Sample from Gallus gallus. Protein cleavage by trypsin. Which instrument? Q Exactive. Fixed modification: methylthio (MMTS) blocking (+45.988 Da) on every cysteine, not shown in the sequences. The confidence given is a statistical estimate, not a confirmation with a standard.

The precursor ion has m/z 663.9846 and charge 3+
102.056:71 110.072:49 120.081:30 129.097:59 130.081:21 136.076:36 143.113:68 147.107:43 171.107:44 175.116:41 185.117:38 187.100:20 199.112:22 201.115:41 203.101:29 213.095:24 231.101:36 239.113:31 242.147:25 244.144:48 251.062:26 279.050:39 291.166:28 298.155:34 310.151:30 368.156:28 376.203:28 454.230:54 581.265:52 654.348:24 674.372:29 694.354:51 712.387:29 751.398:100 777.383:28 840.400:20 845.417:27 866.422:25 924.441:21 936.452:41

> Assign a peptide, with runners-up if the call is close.
- THAVN(deam)GITEEADPTVYSGK [very likely]

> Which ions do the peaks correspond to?
y7	751.398
imm. E	102.056
y4	454.230
b6	581.265
b7	694.354
imm. H	110.072
imm. Y	136.076
b2	239.113
b3	310.151
b8-H2O	777.383
y3	291.166
y7(2+)	376.203
y8	866.422
y6	654.348
b9	924.441

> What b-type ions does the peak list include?
b2, b3, b6, b7 and b9.

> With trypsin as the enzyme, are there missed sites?
Count: 0.

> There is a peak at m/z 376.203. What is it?
Peak at m/z 376.203, assigned y7(2+): the last 7 residues (PTVYSGK), charge 2+.

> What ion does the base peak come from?
That peak, m/z 751.398, is y7: the last 7 residues (PTVYSGK), charge 1+.